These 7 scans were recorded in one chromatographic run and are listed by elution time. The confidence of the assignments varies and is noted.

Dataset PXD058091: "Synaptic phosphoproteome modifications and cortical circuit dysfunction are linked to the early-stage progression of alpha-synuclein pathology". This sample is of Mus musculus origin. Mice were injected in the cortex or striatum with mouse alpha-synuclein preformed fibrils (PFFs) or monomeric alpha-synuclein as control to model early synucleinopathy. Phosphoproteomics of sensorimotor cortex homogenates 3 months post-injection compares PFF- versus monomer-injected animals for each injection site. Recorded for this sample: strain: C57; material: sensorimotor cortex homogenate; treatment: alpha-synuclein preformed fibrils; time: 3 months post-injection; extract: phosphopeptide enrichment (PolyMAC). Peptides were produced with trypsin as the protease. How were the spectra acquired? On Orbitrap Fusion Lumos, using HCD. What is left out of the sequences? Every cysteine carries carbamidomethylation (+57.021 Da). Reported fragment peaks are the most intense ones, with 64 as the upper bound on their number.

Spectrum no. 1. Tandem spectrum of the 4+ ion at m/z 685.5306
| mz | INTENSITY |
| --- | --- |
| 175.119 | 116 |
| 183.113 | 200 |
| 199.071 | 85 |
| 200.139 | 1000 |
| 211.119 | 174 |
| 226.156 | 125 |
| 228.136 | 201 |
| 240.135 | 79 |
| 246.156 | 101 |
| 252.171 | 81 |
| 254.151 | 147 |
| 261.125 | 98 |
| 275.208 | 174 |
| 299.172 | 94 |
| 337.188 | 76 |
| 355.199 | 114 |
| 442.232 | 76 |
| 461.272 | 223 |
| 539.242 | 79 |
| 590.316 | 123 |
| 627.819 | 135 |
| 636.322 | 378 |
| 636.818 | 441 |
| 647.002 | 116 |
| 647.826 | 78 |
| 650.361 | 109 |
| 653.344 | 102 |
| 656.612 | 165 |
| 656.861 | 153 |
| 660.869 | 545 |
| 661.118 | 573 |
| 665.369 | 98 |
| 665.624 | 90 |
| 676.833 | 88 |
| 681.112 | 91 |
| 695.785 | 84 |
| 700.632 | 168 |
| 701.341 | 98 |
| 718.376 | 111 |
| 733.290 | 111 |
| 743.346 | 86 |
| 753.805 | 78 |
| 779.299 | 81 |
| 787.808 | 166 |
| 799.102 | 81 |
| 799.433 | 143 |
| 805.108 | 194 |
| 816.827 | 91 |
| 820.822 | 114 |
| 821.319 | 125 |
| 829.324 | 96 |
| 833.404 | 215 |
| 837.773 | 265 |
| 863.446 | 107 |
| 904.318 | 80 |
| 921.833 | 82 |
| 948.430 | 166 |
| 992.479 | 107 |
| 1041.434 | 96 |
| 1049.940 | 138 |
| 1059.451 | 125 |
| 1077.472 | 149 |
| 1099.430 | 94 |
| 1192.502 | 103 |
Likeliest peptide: NLAKPGVTS[+79.9663]TSDS[+79.9663]EDEDDQEGEKK, very low or NLAKPGVT[+79.9663]STSDS[+79.9663]EDEDDQEGEKK, very low or NLAKPGVTSTS[+79.9663]DS[+79.9663]EDEDDQEGEKK, very low or NLAKPGVTST[+79.9663]SDS[+79.9663]EDEDDQEGEKK, very low
Peak labels (first sequence):
200.139: a2
461.272: y4
833.404: y7
228.136: b2
275.208: y2
948.430: y8
1077.472: y9
254.151: b5-17^2+
590.316: y5
355.199: PGVT internal
718.376: y6
1192.502: y10
701.341: y6-17
299.172: b3
695.785: y12-98^2+
539.242: y9^2+

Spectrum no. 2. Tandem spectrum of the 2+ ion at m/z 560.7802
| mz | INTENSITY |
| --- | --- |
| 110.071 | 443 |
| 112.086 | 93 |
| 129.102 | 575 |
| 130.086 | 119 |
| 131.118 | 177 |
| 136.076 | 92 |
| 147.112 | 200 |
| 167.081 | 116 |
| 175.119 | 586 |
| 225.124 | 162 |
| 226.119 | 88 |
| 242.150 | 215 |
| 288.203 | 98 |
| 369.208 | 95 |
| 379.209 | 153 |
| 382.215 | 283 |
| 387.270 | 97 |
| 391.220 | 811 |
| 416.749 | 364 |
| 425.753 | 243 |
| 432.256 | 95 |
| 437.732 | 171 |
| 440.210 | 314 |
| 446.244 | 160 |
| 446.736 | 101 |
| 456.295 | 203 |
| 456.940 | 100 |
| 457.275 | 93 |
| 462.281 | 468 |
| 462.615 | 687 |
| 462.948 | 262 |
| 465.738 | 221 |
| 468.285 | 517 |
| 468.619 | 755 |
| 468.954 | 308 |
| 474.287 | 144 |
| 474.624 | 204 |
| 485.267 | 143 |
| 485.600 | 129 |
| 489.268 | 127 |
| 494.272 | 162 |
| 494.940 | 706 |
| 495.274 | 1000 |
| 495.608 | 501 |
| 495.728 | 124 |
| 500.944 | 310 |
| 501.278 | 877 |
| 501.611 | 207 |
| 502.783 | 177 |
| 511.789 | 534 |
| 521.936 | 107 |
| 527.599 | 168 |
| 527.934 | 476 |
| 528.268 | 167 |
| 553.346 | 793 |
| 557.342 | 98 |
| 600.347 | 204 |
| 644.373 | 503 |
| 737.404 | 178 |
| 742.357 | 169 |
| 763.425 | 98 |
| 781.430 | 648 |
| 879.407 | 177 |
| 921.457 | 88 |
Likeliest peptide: LQHSTS[+79.9663]VLR, fairly high or LQHST[+79.9663]SVLR, very low or LQHS[+79.9663]TSVLR, very low
Modified residues: phosphorylation on S6 | Share of listed intensity explained: 29% | Order not shown by the fragments: L1-Q2, S4-S6
Peak labels (first sequence):
391.220: y7-98^2+
781.430: y7-98
175.119: y1
511.789: precursor-98^2+
644.373: y6-98
110.071: imm. H
440.210: y7^2+
242.150: b2
456.295: y4-98
879.407: y7
742.357: y6
225.124: b2-17
379.209: b3
495.728: y8-17^2+
288.203: y2
557.342: y5-98
387.270: y3
112.086: imm. R-17

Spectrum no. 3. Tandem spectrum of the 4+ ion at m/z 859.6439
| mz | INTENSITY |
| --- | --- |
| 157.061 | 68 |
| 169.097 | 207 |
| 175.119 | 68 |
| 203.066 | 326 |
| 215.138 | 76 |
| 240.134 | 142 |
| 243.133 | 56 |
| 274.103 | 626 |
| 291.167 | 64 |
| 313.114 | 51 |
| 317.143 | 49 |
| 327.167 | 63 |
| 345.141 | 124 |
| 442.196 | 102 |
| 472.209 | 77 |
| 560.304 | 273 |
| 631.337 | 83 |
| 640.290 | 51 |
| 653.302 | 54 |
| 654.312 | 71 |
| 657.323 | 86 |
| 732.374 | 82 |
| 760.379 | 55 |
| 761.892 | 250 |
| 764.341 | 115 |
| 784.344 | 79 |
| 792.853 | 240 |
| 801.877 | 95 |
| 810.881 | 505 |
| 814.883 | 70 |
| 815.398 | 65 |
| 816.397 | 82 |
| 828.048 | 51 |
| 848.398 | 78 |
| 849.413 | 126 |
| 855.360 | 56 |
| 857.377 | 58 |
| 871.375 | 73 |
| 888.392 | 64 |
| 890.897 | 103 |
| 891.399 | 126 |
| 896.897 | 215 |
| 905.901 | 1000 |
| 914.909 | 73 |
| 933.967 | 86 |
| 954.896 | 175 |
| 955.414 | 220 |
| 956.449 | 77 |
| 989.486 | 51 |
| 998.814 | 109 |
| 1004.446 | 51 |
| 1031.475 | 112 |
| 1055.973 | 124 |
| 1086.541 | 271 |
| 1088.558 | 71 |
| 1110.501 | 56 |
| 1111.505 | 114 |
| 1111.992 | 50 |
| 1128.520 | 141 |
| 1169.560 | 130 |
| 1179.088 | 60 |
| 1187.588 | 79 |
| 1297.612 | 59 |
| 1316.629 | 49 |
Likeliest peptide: SDAAPAASDSKPSSAEPAPS[+79.9663]SKETPAASEAPSSAAK, low or SDAAPAASDSKPSSAEPAPSS[+79.9663]KETPAASEAPSSAAK, very low or SDAAPAAS[+79.9663]DSKPSSAEPAPSSKETPAASEAPSSAAK, very low
Peak labels (first sequence):
274.103: b3
203.066: b2
560.304: y6
1086.541: y12
240.134: AAP internal
849.413: y18-98^2+
345.141: b4
442.196: b5
631.337: y7
1187.588: y13
327.167: PAAS internal
760.379: y8
989.486: y11
317.143: a4
1316.629: y14

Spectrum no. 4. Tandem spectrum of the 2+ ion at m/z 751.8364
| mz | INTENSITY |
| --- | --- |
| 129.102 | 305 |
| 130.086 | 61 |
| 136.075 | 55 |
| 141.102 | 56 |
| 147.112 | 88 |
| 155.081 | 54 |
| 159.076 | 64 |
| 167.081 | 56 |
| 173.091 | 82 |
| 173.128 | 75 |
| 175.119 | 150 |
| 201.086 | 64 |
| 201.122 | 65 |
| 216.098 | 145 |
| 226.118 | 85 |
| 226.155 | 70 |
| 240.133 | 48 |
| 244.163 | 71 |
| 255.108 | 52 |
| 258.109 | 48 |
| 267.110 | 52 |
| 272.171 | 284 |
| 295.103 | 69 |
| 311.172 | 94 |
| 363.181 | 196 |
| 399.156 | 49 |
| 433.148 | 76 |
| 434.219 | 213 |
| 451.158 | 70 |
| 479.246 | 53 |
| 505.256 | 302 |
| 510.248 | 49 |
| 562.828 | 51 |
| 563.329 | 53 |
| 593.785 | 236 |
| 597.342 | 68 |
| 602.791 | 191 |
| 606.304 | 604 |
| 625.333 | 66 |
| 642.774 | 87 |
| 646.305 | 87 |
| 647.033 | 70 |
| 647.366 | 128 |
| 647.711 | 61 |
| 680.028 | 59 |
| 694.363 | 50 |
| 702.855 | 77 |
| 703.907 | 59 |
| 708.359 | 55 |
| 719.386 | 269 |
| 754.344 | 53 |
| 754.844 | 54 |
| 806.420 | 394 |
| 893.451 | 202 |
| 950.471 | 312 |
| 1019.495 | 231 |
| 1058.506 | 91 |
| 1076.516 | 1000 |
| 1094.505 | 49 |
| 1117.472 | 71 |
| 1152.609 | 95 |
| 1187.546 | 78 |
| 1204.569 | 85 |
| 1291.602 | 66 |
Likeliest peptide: LSQGS[+79.9663]GSSITAAGMR, high
Modified residues: phosphorylation on S5 | Share of listed intensity explained: 62% | Order not shown by the fragments: L1-S2, Q3-G4, G13-M14
Peak labels:
1076.516: y12-98
606.304: y6
806.420: y8
950.471: y10
505.256: y5
719.386: y7
1019.495: y11-98
434.219: y4
893.451: y9
363.181: y3
602.791: y13-98^2+
175.119: y1
216.098: SQ internal
311.172: b3-18
642.774: y13-18^2+
646.305: y14-98^2+
1204.569: y13-98
173.091: TA internal
702.855: precursor-98^2+
173.128: a2
1117.472: y11
1291.602: y14-98
201.122: b2
155.081: TA-18 internal
510.248: y11-98^2+

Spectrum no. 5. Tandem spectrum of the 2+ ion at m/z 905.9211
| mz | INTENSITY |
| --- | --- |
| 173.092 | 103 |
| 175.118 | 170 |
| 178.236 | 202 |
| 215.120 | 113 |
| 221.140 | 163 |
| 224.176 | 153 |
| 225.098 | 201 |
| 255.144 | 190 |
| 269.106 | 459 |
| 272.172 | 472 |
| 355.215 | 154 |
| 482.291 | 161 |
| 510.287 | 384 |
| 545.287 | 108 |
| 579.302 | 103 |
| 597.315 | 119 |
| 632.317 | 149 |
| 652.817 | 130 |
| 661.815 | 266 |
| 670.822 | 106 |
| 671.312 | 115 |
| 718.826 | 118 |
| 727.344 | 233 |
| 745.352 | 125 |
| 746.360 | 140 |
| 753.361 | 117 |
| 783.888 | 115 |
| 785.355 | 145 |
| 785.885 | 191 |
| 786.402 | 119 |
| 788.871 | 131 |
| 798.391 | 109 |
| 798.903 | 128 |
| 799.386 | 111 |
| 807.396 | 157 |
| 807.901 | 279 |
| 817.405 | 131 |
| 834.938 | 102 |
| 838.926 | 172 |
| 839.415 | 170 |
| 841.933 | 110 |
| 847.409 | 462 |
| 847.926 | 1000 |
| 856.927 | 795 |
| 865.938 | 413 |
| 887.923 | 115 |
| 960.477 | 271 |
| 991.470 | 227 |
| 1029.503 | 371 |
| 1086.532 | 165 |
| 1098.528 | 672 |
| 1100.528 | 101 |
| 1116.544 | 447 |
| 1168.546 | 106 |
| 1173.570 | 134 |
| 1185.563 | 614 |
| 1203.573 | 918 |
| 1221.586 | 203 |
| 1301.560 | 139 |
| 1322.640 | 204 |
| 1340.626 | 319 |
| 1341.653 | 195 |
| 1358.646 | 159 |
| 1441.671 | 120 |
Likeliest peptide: KLMHSSS[+79.9663]LTNSCIPR, fairly high or KLMHSS[+79.9663]SLTNSCIPR, very low
Modified residues: phosphorylation on S7 | Share of listed intensity explained: 43% | Order not shown by the fragments: K1-H4, S6-L8, C12-I13
Peak labels (first sequence):
1203.573: y11-98
856.927: precursor-98^2+
272.172: y2
847.409: y7
269.106: MH internal
1116.544: y10-98
510.287: b4
1029.503: y9-98
1340.626: y12-98
225.098: HS internal
255.144: y2-17
175.118: y1
482.291: a4
355.215: b3-18
224.176: b2-18
632.317: y5
746.360: y6
1301.560: y11
597.315: b5
545.287: y4
670.822: y12-98^2+
579.302: b5-18

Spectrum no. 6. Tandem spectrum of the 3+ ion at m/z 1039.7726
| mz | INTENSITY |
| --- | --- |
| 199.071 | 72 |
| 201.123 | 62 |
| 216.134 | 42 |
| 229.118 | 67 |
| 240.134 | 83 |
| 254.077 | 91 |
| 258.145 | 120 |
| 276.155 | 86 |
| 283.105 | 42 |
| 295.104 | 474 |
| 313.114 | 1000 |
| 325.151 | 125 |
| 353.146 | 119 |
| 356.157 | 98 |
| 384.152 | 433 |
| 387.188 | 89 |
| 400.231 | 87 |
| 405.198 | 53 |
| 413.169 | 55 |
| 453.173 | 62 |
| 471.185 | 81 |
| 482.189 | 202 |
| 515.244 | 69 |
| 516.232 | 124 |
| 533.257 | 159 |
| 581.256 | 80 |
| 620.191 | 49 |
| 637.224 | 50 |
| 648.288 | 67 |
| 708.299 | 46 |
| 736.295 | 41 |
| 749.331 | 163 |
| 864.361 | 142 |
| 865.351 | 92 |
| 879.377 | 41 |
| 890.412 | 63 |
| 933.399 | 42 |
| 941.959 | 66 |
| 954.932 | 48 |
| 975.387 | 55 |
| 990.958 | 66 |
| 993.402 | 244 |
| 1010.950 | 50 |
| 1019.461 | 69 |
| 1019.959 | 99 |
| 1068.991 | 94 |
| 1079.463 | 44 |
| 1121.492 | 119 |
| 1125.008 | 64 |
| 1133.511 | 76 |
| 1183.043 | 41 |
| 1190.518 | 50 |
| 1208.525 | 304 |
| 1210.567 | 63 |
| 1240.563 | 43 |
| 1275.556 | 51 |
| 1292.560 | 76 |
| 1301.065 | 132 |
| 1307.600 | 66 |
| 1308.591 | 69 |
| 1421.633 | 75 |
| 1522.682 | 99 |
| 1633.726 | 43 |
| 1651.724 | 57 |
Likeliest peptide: [-17.0265]-QSNASS[+79.9663]DVEVEEKETNVSKEDTDQEEK, fairly high or [-17.0265]-QSNAS[+79.9663]SDVEVEEKETNVSKEDTDQEEK, very low
Modified residues: cyclisation to pyroglutamate on the N-terminus and phosphorylation on S6 | Share of listed intensity explained: 74% | Order not shown by the fragments: Q1-S2, E26-K27
Peak labels (first sequence):
313.114: b3
295.104: b3-18
384.152: b4
1208.525: y10
993.402: y8
749.331: y6
533.257: y4
864.361: y7
516.232: y4-17
258.145: y2-18
1121.492: y9
1522.682: y13
1019.959: y17^2+ isotope
356.157: a4
1068.991: y18^2+
387.188: y3-18
276.155: y2
471.185: b5
1133.511: y19^2+
1421.633: y12
199.071: b2
515.244: y4-18
1019.461: y17^2+
648.288: y5
229.118: VE internal
1307.600: y11
1125.008: y19-17^2+
890.412: y15^2+
201.123: VE-28 internal
453.173: b5-18
1651.724: y14
975.387: y8-18
405.198: y3
1190.518: y10-18
1010.950: y17-17^2+
954.932: y16^2+
1240.563: y21^2+
1633.726: y14-18
216.134: SK internal
1183.043: y20^2+

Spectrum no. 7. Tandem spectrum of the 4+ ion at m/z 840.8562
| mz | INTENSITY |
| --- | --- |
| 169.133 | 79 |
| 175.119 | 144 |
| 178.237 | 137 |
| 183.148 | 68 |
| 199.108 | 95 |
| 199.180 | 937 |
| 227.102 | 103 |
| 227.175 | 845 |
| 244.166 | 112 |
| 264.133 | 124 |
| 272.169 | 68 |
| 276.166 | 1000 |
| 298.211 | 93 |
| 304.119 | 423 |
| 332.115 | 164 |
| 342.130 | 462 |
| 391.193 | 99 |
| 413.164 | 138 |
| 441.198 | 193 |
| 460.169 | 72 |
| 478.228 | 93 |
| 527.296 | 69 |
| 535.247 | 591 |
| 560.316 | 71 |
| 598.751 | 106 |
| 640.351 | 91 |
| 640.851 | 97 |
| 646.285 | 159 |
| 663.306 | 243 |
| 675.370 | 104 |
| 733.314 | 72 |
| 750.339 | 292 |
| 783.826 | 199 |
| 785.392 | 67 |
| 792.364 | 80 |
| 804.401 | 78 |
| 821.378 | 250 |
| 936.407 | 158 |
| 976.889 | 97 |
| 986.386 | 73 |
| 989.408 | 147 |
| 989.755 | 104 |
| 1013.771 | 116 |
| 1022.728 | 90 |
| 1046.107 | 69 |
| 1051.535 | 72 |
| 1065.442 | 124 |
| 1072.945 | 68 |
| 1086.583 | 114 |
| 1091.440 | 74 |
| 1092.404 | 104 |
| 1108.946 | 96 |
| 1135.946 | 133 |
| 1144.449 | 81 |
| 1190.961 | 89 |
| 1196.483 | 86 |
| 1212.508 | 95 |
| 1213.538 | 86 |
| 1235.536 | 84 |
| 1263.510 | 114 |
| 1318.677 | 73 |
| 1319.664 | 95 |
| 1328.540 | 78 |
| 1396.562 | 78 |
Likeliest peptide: LLAPEDVKQSPDEFCHS[+79.9663]DFEDASQGSDTR, low or LLAPEDVKQS[+79.9663]PDEFCHSDFEDASQGSDTR, low
Peak labels (first sequence):
276.166: y2
199.180: a2
227.175: b2
535.247: y5
342.130: PED internal
750.339: y7
821.378: y8
663.306: y6
441.198: PEDV internal
646.285: y6-17
936.407: y9
175.119: y1
413.164: APED internal
1065.442: y10
227.102: PE internal
391.193: y3
199.108: PE-28 internal
1212.508: y11
478.228: y4
298.211: b3
1396.562: y13-98
733.314: y7-17
785.392: b14^2+